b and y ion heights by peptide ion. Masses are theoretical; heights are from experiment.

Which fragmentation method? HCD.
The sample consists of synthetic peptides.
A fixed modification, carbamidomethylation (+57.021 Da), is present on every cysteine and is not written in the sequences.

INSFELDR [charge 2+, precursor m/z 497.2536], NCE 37
175.119	729	y1
228.134	230	b2
290.146	100	y2
315.166	60	b3
403.230	380	y3
532.273	500	y4
679.341	330	y5
766.373	999	y6
880.416	719	y7

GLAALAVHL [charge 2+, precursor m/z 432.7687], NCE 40
132.102	10	y1
171.113	500	b2
242.150	230	b3
269.161	999	y2
313.187	50	b4
368.229	120	y3
426.271	30	b5
439.266	140	y4
552.350	90	y5
623.388	50	y6
694.425	40	y7

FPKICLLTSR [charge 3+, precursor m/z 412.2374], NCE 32
175.119	220	y1
182.103	20	y3²⁺
245.128	110	b2
262.151	160	y2
323.673	60	b5²⁺
363.199	999	y3
373.223	30	b3
476.283	619	y4
486.307	50	b4
495.792	230	y8²⁺
544.318	310	y9²⁺
589.367	210	y5
646.338	160	b5
749.397	460	y6
759.422	120	b6
862.482	539	y7
990.576	70	y8

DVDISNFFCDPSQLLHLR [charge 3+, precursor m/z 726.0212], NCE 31
175.119	120	y1
215.103	539	b2
288.203	130	y2
330.130	889	b3
425.262	290	y3
443.214	80	b4
482.290	190	y8²⁺
530.246	20	b5
538.346	160	y4
539.804	40	y9²⁺
619.819	140	y10²⁺
651.430	130	y5
693.353	240	y11²⁺
766.888	150	y12²⁺
779.489	80	y6
823.909	110	y13²⁺
866.521	70	y7
867.425	350	y14²⁺
923.967	60	y15²⁺
963.573	999	y8
981.481	180	y16²⁺
1078.600	240	y9
1238.631	270	y10
1385.699	140	y11
1532.768	20	y12

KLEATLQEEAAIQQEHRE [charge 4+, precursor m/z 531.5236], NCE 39
148.060	310	y1
242.186	110	b2
304.162	310	y2
349.664	20	y5²⁺
361.184	20	y9³⁺
371.229	160	b3
413.694	170	y6²⁺
441.220	649	y3
442.266	140	b4
470.236	310	y7²⁺
505.754	250	y8²⁺
541.273	280	y9²⁺
543.314	729	b5
570.263	440	y4
605.794	150	y10²⁺
656.398	390	b6
670.315	80	y11²⁺
698.322	769	y5
784.456	110	b7
826.380	999	y6
913.499	50	b8
939.464	390	y7
941.451	40	y16²⁺
1010.501	200	y8
1081.538	140	y9
1210.581	30	y10

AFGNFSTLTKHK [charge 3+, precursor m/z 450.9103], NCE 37
147.113	290	y1
219.113	200	b2
276.134	30	b3
284.172	999	y2
364.227	30	y6²⁺
407.743	50	y7²⁺
412.267	210	y3
481.277	90	y8²⁺
513.314	430	y4
538.298	30	y9²⁺
566.809	70	y10²⁺
626.398	280	y5
727.446	340	y6
814.478	500	y7
961.547	140	y8

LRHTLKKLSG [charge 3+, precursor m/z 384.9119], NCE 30
163.071	999	y2
204.129	400	b3²⁺
254.653	450	b4²⁺
266.676	30	y5²⁺
270.192	490	b2
276.155	50	y3
311.195	70	b5²⁺
323.218	160	y6²⁺
373.742	280	y7²⁺
375.243	130	b6²⁺
404.250	360	y4
407.251	699	b3
439.290	280	b7²⁺
442.272	70	y8²⁺
495.832	330	b8²⁺
508.299	240	b4
520.322	60	y9²⁺
532.345	589	y5
539.348	30	b9²⁺
621.383	140	b5
645.429	110	y6
746.477	30	y7
749.478	180	b6
877.573	20	b7

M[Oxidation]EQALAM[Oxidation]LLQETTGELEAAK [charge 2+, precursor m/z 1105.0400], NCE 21
218.150	250	y2
289.187	500	y3
405.144	500	b3
418.230	500	y4
476.181	749	b4
531.314	500	y5
589.265	999	b5
660.302	749	b6
717.378	500	y7
807.338	500	b7
818.425	749	y8
919.473	749	y9
920.422	749	b8
967.001	250	y18²⁺
1033.506	999	b9
1048.516	999	y10
1161.564	250	b10
1176.574	999	y11
1289.658	749	y12
1402.742	749	y13
1549.778	749	y14
1620.815	999	y15
1678.766	250	b15
1733.899	749	y16
1920.893	250	b17

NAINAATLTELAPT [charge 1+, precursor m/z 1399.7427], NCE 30
186.087	476	b2
217.118	309	y2
299.171	939	b3
413.214	333	b4
484.251	951	b5
555.289	999	b6
656.336	880	b7
769.420	785	b8
870.468	345	b9
999.511	500	b10
1112.595	321	b11
1183.632	190	b12

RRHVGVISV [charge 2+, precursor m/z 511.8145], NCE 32
118.086	146	y1
205.118	739	y2
275.172	104	b4²⁺
303.683	302	b5²⁺
313.210	229	b2
318.202	146	y3
353.217	874	b6²⁺
409.759	999	b7²⁺
450.268	94	b3
453.275	697	b8²⁺
606.358	42	b5
705.427	166	b6
710.420	281	y7
818.511	83	b7
866.521	94	y8

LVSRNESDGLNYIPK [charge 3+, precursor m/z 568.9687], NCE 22
213.160	170	b2
244.166	230	y2
350.193	30	b6²⁺
357.250	20	y3
374.224	10	y6²⁺
393.709	40	b7²⁺
402.734	20	y7²⁺
451.222	50	b8²⁺
479.733	40	b9²⁺
503.764	10	y9²⁺
520.313	40	y4
536.275	30	b10²⁺
593.297	50	b11²⁺
634.356	160	y5
674.828	100	b12²⁺
699.378	20	b6
703.357	10	y12²⁺
731.370	40	b13²⁺
746.873	999	y13²⁺
786.410	30	b7
796.407	150	y14²⁺
804.461	80	y7
901.437	30	b8
919.488	80	y8
958.459	60	b9
1006.520	30	y9
1071.543	10	b10
1249.606	20	y11
1348.649	10	b12

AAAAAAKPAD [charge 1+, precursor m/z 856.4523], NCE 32
143.081	50	b2
214.119	320	b3
285.156	699	b4
302.135	200	y3
356.193	999	b5
427.230	360	b6
430.230	190	y4
501.267	40	y5
555.325	40	b7
652.378	60	b8
723.415	30	b9

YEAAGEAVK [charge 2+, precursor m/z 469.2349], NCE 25
147.113	20	y1
246.181	10	y2
293.113	490	b2
317.218	20	y3
364.150	80	b3
435.187	10	b4
503.282	100	y5
574.320	160	y6
645.357	999	y7
774.399	190	y8

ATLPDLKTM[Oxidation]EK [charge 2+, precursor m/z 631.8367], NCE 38
147.113	279	y1
173.092	720	b2
276.155	197	y2
383.212	164	y6²⁺
423.191	328	y3
440.726	98	y7²⁺
489.252	950	y8²⁺
524.238	999	y4
545.794	33	y9²⁺
652.333	508	y5
765.417	672	y6
880.444	540	y7
977.497	934	y8
1090.581	49	y9